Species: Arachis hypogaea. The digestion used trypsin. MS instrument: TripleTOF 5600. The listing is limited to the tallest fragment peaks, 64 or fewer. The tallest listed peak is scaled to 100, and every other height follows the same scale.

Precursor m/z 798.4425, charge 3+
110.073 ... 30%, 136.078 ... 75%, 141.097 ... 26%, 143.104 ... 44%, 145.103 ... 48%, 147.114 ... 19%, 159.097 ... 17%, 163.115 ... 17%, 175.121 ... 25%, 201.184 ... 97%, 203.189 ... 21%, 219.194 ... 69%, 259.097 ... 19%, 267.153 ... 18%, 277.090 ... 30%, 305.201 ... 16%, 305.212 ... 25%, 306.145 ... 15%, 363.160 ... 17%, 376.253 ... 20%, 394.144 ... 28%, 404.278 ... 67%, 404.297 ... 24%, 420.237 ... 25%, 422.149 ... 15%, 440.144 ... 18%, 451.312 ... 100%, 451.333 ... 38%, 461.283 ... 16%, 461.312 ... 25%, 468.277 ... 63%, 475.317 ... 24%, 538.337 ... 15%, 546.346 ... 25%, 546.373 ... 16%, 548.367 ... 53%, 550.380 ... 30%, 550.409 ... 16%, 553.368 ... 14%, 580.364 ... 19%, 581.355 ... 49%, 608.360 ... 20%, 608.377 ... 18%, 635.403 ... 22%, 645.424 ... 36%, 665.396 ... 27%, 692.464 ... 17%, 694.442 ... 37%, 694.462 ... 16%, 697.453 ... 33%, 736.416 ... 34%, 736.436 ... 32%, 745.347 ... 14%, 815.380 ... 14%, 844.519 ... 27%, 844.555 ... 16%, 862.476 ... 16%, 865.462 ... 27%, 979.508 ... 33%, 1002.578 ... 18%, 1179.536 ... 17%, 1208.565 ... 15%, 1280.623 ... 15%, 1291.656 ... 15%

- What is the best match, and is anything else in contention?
  [+304.2054]-VGFGAENNGGALSAFFVK[+304.2054]
Estimated confidence: 0.99
Alternative assignments: -

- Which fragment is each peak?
  - cleaved tag, 305.21
- SAF internal, 306.15
- b1, 404.28
- y1, 451.31
- y2, 550.38
- a3, 580.36
- b3, 608.38
- b4, 665.40
- y3, 697.45
- b5, 736.44
- y4, 844.52
- b6, 865.46
- b7, 979.51
- y6, 1002.58

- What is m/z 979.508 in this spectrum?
  What appears at m/z 979.508 is b7, namely the first 7 residues (VGFGAEN), charge 1+.

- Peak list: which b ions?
  b1, b3, b4, b5, b6 and b7.

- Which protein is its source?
  FAS1 domain-containing protein (Ahy_A01g004581, A0A445EWG1), residues 139 to 156 (other genes whose proteins hold it: 3).